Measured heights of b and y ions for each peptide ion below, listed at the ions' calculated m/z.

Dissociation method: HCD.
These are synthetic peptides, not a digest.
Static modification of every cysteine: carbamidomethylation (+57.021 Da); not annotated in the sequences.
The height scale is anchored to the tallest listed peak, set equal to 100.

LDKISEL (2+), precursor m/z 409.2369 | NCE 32
132.102 | 100 [y1]
229.118 | 12 [b2]
348.177 | 11 [y3]
357.213 | 90 [b3]
461.261 | 8 [y4]
470.297 | 25 [b4]
557.329 | 20 [b5]
589.356 | 36 [y5]
686.372 | 34 [b6]
704.383 | 76 [y6]

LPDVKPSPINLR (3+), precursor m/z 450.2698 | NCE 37
175.119 | 10 [y1]
211.144 | 4 [b2]
288.203 | 5 [y2]
306.695 | 9 [y5(2+)]
326.171 | 1 [b3]
398.737 | 3 [y7(2+)]
402.246 | 18 [y3]
462.785 | 6 [y8(2+)]
515.330 | 12 [y4]
569.833 | 1 [y10(2+)]
612.383 | 29 [y5]
699.415 | 12 [y6]
796.468 | 100 [y7]
924.562 | 6 [y8]
1023.631 | 1 [y9]

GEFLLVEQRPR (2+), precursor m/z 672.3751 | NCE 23
175.119 | 7 [y1]
272.172 | 31 [y2]
334.140 | 22 [b3]
447.224 | 24 [b4]
449.267 | 9 [y7(2+)]
505.809 | 17 [y8(2+)]
556.331 | 84 [y4]
560.308 | 20 [b5]
579.343 | 100 [y9(2+)]
659.376 | 22 [b6]
685.374 | 12 [y5]
784.442 | 14 [y6]
788.419 | 38 [b7]
897.526 | 10 [y7]
1072.579 | 19 [b9]

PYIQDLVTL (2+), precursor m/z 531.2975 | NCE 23
132.102 | 24 [y1]
233.150 | 100 [y2]
261.123 | 8 [b2]
332.218 | 12 [y3]
502.266 | 12 [b4]
617.293 | 17 [b5]
730.377 | 47 [b6]
829.445 | 55 [b7]
930.493 | 18 [b8]